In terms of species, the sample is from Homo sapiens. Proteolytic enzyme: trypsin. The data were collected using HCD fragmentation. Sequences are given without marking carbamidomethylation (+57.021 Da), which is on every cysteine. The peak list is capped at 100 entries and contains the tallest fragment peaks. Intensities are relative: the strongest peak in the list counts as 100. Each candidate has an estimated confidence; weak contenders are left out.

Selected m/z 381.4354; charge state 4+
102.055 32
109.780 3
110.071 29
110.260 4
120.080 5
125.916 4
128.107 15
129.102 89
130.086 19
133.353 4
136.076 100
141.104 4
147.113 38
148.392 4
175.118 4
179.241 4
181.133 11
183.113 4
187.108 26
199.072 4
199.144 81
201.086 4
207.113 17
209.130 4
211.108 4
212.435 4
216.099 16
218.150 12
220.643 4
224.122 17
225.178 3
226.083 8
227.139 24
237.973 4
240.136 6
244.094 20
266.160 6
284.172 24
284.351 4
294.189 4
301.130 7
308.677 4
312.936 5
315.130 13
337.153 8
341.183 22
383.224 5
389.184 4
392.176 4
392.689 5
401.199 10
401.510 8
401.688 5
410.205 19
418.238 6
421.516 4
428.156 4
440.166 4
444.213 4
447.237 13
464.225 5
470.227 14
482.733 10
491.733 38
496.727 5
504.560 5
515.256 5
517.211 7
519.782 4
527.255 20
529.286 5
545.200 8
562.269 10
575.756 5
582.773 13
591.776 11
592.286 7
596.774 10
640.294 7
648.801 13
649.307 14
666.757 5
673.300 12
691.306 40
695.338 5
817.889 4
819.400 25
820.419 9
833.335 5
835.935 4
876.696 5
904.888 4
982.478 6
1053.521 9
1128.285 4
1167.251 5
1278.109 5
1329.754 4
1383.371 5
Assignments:
| m/z | ion |
|---|---|
| 147.113 | y1 +K |
| 284.172 | y2 +H |
| 447.237 | y3 +Y |
| 224.122 | y3^2 |
| 562.269 | y4 +D |
| 691.306 | y5 +E |
| 819.400 | y6 +K |
| 410.205 | y6^2 |
| 982.478 | y7 +Y |
| 491.733 | y7^2 |
| 527.255 | y8^2 +A |
| 591.776 | y9^2 +E |
| 648.801 | y10^2 +N |
| 227.139 | b2 +[Acetyl]-AI |
| 341.183 | b3 +N |
| 470.227 | b4 +E |
| 129.102 | y1-18 |
| 130.086 | y1-17 |
| 266.160 | y2-18 |
| 673.300 | y5-18 |
| 337.153 | y5-18^2 |
| 401.199 | y6-18^2 |
| 401.688 | y6-17^2 |
| 482.733 | y7-18^2 |
| 582.773 | y9-18^2 |
| 640.294 | y10-17^2 |
| 209.130 | b2-18 |
| 199.144 | a2 |
| 201.086 | internal EA |
| 216.099 | internal NE-28 |
| 226.083 | internal NE-18 |
| 244.094 | internal NE |
| 301.130 | internal YH |
| 315.130 | internal NEA |
| 545.200 | internal EDYH |
| 102.055 | imm. E |
| 110.071 | imm. H |
| 136.076 | imm. Y |
| 649.307 | y10^2 13C |
Leading candidate: [Acetyl]-AINEAYKEDYHK - confident
PTMs: acetylation on the N-terminus
Molecular formula: C68H99N17O23
Theoretical neutral mass: 1521.7100 Da
Mass error: +1.7 ppm
Backbone bonds with an ion: 10 of 11
Protein match: Annexin A6 (ANXA6, P08133)
Protein's organism: Homo sapiens
Measured neutral mass: 1521.712 Da